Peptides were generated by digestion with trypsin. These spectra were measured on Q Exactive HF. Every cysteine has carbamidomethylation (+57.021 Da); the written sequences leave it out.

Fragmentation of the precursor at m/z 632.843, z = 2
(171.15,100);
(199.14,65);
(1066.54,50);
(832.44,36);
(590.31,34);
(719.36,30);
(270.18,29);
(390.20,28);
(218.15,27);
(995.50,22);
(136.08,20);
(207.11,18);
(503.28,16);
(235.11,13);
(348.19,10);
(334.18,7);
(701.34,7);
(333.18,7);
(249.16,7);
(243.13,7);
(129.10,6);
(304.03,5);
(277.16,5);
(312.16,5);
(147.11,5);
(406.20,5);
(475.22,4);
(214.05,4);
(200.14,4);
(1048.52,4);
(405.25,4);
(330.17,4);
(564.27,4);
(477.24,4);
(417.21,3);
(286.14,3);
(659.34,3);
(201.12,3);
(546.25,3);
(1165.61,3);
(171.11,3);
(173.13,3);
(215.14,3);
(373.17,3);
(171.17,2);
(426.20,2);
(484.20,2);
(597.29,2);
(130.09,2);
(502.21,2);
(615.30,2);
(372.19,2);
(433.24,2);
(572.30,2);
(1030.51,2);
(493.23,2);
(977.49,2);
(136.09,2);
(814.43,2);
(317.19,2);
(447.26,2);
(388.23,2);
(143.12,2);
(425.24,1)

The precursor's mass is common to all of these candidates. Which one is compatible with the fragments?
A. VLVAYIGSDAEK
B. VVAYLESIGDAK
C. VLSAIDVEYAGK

Answer: B
The matched b and y ions number 4 for A, 14 for B and 2 for C.

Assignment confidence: very strong
Fragment annotation: 147.11: y1, 218.15: y2, 333.18: y3, 390.20: y4, 503.28: y5, 590.31: y6, 719.36: y7, 832.44: y8, 995.50: y9, 1066.54: y10, 1165.61: y11, 199.14: b2, 270.18: b3, 433.24: b4, 129.10: y1-H2O, 130.09: y1-NH3, 201.12: y2-NH3, 372.19: y4-H2O, 373.17: y4-NH3, 572.30: y6-H2O, 701.34: y7-H2O, 814.43: y8-H2O, 977.49: y9-H2O, 1048.52: y10-H2O, 171.15: a2, 405.25: a4, 143.12: int VA-CO, 171.11: int VA, 207.11: int AY-CO, 215.14: int LE-CO, 235.11: int AY, 243.13: int LE, 249.16: int YL-CO, 277.16: int YL, 286.14: int IGD, 312.16: int LES-H2O, 330.17: int LES, 334.18: int VAY, 348.19: int AYL, 406.20: int YLE, 447.26: int VAYL, 136.08: imm. Y